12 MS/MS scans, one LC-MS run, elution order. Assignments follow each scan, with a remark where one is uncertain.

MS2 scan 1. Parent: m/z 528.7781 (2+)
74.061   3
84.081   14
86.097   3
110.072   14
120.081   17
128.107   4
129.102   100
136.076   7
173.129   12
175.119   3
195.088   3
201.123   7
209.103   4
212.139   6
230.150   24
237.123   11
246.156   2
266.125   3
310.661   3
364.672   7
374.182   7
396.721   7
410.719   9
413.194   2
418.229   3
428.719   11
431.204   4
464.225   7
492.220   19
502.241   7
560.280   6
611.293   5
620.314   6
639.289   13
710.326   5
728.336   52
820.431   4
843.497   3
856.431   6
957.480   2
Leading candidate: VTKPEAGHFA
Probability correct: 99%
Precursor neutral mass: 1055.542 Da | Order not shown by the fragments: P4-E5, F9-A10
Peak identities: 237.123 is y2, 374.182 is y3, 431.204 is y4, 502.241 is y5, 728.336 is y7, 364.672 is y7^2, 856.431 is y8, 428.719 is y8^2, 957.480 is y9, 201.123 is b2, 820.431 is b8, 410.719 is b8^2, 413.194 is y4-H2O, 710.326 is y7-H2O, 173.129 is a2, 195.088 is internal-GH, 212.139 is internal-TK-H2O, 230.150 is internal-TK, 266.125 is internal-AGH, 492.220 is internal-PEAGH, 639.289 is internal-PEAGHF, 74.061 is imm T, 84.081 is imm K-NH3, 110.072 is imm H, 120.081 is imm F

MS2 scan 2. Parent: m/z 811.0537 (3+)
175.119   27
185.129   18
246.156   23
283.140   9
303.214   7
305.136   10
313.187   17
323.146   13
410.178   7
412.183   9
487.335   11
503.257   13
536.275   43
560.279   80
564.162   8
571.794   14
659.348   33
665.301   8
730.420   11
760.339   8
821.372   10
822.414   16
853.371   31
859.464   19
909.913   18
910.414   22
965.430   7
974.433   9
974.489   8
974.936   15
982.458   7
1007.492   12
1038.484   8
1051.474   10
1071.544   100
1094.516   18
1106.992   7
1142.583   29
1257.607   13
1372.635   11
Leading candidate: AIQK[+43.0058]ELGEM[+15.9949]DDAPDENEALKR
Probability correct: 90%
Precursor neutral mass: 2430.139 Da | Order not shown by the fragments: A1-I2, G7-E8, N16-E17, A18-L19
Peak identities: 175.119 is y1, 303.214 is y2, 487.335 is y4, 730.420 is y6, 859.464 is y7, 974.489 is y8, 1071.544 is y9, 536.275 is y9^2, 1142.583 is y10, 571.794 is y10^2, 1257.607 is y11, 1372.635 is y12, 760.339 is y13^2, 853.371 is y15^2, 909.913 is y16^2, 974.433 is y17^2, 185.129 is b2, 313.187 is b3, 821.372 is y15-CH4SO^2, 965.430 is y17-H2O^2, 1051.474 is y18-NH3^2, 910.414 is y16^2 isotope, 974.936 is y17^2 isotope

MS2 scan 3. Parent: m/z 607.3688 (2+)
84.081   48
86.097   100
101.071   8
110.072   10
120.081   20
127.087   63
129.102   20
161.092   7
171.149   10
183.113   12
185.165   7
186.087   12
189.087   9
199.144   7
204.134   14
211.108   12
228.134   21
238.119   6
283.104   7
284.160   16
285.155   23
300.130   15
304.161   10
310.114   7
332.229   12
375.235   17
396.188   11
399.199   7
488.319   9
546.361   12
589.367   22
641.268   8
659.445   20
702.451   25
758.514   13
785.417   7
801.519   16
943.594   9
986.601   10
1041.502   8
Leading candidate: INGQVITIK[+43.0058]GK
Probability correct: 90%
Precursor neutral mass: 1212.723 Da | Order not shown by the fragments: I1-N2, G10-K11
Peak identities: 204.134 is y2, 375.235 is y3, 488.319 is y4, 589.367 is y5, 702.451 is y6, 801.519 is y7, 986.601 is y9, 228.134 is b2, 285.155 is b3, 129.102 is y1-H2O, 211.108 is b2-NH3, 396.188 is b4-NH3, 186.087 is internal-GQ, 300.130 is internal-NGQ, 399.199 is internal-NGQV, 84.081 is imm K-NH3, 86.097 is imm L/I, 101.071 is imm Q

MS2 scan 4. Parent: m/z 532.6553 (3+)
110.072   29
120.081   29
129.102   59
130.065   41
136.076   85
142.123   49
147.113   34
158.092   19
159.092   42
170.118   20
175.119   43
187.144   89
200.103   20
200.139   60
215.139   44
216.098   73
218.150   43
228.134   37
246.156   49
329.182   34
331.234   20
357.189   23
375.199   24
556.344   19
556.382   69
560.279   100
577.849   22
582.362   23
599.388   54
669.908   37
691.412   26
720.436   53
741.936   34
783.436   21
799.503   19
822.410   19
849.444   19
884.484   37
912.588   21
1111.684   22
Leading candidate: unassigned
Precursor neutral mass: 1594.944 Da

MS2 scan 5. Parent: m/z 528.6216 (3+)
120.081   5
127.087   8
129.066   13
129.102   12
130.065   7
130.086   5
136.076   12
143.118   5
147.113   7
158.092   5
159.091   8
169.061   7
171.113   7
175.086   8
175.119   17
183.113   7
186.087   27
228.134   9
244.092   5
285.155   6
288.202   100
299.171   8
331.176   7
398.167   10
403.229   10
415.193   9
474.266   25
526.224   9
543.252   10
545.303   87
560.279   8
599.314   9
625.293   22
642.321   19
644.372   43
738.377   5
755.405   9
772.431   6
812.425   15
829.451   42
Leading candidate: GADK[+43.0058]QVIGQVAADLR
Probability correct: 85%
Precursor neutral mass: 1582.843 Da | Order not shown by the fragments: G1-A2
Peak identities: 175.119 is y1, 288.202 is y2, 403.229 is y3, 474.266 is y4, 545.303 is y5, 644.372 is y6, 772.431 is y7, 829.451 is y8, 129.066 is b2, 244.092 is b3, 415.193 is b4, 543.252 is b5, 642.321 is b6, 755.405 is b7, 812.425 is b8, 158.092 is y1-NH3, 398.167 is b4-NH3, 526.224 is b5-NH3, 625.293 is b6-NH3, 738.377 is b7-NH3, 143.118 is internal-IG-CO, 171.113 is internal-IG, 186.087 is internal-GQ, 228.134 is internal-QV, 285.155 is internal-GQV, 299.171 is internal-IGQ

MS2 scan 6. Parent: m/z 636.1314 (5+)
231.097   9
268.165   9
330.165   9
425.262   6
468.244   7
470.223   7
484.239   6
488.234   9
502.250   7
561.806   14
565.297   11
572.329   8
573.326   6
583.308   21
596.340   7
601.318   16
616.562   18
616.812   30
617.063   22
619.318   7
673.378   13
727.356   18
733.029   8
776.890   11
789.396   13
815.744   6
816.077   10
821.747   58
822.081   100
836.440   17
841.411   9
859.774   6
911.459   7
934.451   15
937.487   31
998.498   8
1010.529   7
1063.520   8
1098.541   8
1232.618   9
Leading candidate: unknown
Precursor neutral mass: 3175.621 Da

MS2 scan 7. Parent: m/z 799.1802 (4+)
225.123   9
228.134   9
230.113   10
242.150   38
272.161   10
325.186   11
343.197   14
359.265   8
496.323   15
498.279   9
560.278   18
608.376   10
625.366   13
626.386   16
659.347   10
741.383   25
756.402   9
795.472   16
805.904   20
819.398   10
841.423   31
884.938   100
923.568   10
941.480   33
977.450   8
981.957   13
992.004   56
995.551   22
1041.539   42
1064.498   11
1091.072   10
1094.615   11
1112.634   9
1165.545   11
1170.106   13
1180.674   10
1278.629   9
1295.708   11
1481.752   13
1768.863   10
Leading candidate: none found
Precursor neutral mass: 3192.692 Da

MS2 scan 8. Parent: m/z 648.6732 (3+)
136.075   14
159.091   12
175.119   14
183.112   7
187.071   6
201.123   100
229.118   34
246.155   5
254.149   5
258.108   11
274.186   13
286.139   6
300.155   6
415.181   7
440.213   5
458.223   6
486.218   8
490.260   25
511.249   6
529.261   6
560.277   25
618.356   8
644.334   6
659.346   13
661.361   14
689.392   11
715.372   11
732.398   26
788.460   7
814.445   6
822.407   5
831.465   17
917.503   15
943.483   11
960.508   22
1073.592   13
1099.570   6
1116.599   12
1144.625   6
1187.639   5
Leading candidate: DIADAVTAAGVEVAK[+43.0058]SEVR
Probability correct: 90%
Precursor neutral mass: 1942.998 Da | Order not shown by the fragments: D1-I2, V6-A8, G10-V11, S16-E17
Peak identities: 175.119 is y1, 274.186 is y2, 490.260 is y4, 661.361 is y5, 732.398 is y6, 831.465 is y7, 960.508 is y8, 1116.599 is y10, 1187.639 is y11, 229.118 is b2, 300.155 is b3, 415.181 is b4, 486.218 is b5, 644.334 is y5-NH3, 715.372 is y6-NH3, 814.445 is y7-NH3, 943.483 is y8-NH3, 1099.570 is y10-NH3, 201.123 is a2, 458.223 is a5, 187.071 is internal-AD, 258.108 is internal-ADA, 286.139 is internal-DAV

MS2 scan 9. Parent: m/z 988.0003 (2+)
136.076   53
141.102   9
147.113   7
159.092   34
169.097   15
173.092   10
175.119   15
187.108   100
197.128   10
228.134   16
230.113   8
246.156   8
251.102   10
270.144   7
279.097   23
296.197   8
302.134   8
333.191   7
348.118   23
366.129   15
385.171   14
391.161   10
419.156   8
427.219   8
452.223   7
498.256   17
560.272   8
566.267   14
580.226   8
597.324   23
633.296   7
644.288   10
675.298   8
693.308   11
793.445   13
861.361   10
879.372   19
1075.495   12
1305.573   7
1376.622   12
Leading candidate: TAEDYLGEPVTEAVITVPA
Probability correct: 99%
Precursor neutral mass: 1973.986 Da | Order not shown by the fragments: T1-A2, D4-Y5, G7-E8, P9-V10, T11-E12, V14-V17, P18-A19
Peak identities: 187.108 is y2, 173.092 is b2, 302.134 is b3, 580.226 is b5, 693.308 is b6, 879.372 is b8, 1075.495 is b10, 1305.573 is b12, 1376.622 is b13, 169.097 is y2-H2O, 675.298 is b6-H2O, 861.361 is b8-H2O, 197.128 is internal-PV, 251.102 is internal-DY-CO, 279.097 is internal-DY, 427.219 is internal-EPVT, 498.256 is internal-PVTEA, 597.324 is internal-PVTEAV, 136.076 is imm Y

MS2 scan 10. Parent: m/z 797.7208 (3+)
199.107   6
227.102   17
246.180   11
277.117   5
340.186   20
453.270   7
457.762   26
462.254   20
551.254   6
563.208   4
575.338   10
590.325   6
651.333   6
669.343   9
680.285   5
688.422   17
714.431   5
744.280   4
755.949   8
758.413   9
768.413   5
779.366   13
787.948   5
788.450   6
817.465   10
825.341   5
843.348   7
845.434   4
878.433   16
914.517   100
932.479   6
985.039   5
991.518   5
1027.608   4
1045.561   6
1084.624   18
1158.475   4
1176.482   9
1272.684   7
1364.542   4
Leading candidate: unidentified
Precursor neutral mass: 2390.141 Da

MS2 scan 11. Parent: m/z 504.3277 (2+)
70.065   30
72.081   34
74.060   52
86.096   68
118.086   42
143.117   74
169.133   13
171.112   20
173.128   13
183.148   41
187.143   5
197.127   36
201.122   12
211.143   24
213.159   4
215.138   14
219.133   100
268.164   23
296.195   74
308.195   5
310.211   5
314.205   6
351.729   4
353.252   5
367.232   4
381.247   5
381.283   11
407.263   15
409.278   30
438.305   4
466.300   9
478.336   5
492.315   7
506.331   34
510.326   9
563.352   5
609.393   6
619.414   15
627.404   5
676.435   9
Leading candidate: GLPIPVVITV
Probability correct: 99%
Precursor neutral mass: 1006.641 Da | Order not shown by the fragments: G1-L2, P5-V7
Peak identities: 118.086 is y1, 219.133 is y2, 627.404 is y6, 171.112 is b2, 268.164 is b3, 381.247 is b4, 676.435 is b7, 201.122 is y2-H2O, 314.205 is y3-H2O, 609.393 is y6-H2O, 143.117 is a2, 353.252 is a4, 169.133 is internal-PV-CO, 183.148 is internal-LP-CO, 187.143 is internal-IT-CO, 197.127 is internal-PV, 211.143 is internal-LP, 213.159 is internal-VI, 215.138 is internal-IT, 296.195 is internal-PVV, 308.195 is internal-PIP, 310.211 is internal-IPV, 407.263 is internal-PIPV, 409.278 is internal-IPVV, 506.331 is internal-PIPVV, 510.326 is internal-PVVIT, 619.414 is internal-PIPVVI, 70.065 is imm P, 72.081 is imm V, 74.060 is imm T, 86.096 is imm L/I

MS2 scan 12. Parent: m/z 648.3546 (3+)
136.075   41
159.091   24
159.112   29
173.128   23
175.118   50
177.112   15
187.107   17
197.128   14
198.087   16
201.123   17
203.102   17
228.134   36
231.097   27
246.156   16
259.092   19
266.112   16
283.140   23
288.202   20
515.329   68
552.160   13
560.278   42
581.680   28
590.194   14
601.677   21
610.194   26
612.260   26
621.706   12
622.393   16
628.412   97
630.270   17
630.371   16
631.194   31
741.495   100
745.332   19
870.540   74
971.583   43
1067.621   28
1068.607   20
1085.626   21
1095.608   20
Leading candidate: EK[+43.0058]SVEELNTELLNLLR
Probability correct: 85%
Precursor neutral mass: 1942.042 Da | Order not shown by the fragments: E1-E6, N13-L14
Peak identities: 175.118 is y1, 288.202 is y2, 515.329 is y4, 628.412 is y5, 741.495 is y6, 870.540 is y7, 971.583 is y8, 1085.626 is y9, 745.332 is b6, 1067.621 is y9-H2O, 1068.607 is y9-NH3, 283.140 is b2-H2O, 159.112 is internal-SV-CO, 187.107 is internal-SV, 203.102 is internal-TE-CO, 228.134 is internal-LN, 231.097 is internal-TE, 259.092 is internal-EE

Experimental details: Enzyme used for proteolysis: trypsin. Precursors were fragmented using HCD; instrument: Q Exactive HF.